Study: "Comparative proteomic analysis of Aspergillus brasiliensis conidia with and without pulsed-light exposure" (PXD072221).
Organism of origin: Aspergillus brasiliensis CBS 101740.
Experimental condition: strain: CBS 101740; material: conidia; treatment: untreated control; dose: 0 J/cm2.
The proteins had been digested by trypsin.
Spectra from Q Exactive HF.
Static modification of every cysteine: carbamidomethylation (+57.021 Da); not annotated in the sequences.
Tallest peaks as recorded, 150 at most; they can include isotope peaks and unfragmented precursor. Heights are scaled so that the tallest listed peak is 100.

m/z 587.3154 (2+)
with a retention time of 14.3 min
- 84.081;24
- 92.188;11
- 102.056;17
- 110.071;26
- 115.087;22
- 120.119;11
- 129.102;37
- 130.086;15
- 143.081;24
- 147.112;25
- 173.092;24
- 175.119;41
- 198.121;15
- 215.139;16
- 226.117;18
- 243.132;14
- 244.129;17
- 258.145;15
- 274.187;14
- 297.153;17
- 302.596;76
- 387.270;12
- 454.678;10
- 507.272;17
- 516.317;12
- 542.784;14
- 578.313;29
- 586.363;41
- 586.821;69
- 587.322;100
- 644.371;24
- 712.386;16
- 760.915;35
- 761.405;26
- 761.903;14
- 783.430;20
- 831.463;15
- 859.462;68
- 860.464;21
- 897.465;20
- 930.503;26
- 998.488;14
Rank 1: AATASQQEIVR
Match confidence: 99%
Mods: none; Molecular formula: C48H84N16O18; Theoretical neutral mass: 1172.6149 Da; Bonds covered: 8 of 10; Protein match: Cytoskeleton assembly control protein Sla2 (ASPBRDRAFT_61705, A0A1L9V320); Residues: 869-879; Neutral mass: 1172.616 Da
Annotation: {"175.12": "y1+", "274.19": "y2+", "387.27": "y3+", "516.32": "y4+", "644.37": "y5+", "859.46": "y7+", "930.50": "y8+", "143.08": "b2+", "244.13": "b3+", "507.27": "y9-H2O++", "226.12": "b3-H2O+", "297.15": "b4-H2O+", "115.09": "a2+", "578.31": "prec-H2O++", "173.09": "int AT", "215.14": "int EI-CO", "243.13": "int EI", "102.06": "imm(E)", "860.46": "y7+ 13C"}